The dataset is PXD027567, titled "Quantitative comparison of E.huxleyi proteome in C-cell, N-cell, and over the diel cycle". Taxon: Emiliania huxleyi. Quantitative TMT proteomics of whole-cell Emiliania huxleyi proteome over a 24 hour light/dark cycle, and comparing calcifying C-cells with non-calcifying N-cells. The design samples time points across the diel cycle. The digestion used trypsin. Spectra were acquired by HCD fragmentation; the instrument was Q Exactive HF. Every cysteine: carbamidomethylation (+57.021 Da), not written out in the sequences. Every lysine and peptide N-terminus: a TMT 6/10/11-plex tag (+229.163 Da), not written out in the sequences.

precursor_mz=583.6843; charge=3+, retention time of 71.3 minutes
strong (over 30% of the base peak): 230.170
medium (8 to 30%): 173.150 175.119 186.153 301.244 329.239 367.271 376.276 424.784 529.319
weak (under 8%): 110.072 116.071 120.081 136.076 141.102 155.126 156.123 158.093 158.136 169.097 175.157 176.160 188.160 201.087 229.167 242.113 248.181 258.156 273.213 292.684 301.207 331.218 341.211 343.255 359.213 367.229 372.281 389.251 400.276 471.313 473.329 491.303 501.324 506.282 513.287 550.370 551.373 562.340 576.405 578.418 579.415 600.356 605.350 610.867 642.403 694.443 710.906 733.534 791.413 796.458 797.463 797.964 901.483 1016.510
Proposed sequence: VAELSGDDKK, very strong, 99%
Theoretical neutral mass: 1748.0288 Da
Matched intensity: 56%
Precursor neutral mass: 1748.031 Da
Marked peaks: 230.170 intact tag | 301.244 a1 | 329.239 b1 | 367.271 y2²⁺ | 372.281 a2 | 376.276 y1 | 400.276 b2 | 424.784 y3²⁺ | 501.324 a3 | 529.319 b3 | 610.867 y7²⁺ | 642.403 b4 | 710.906 y9²⁺ | 733.534 y2 | 901.483 b7 | 1016.510 b8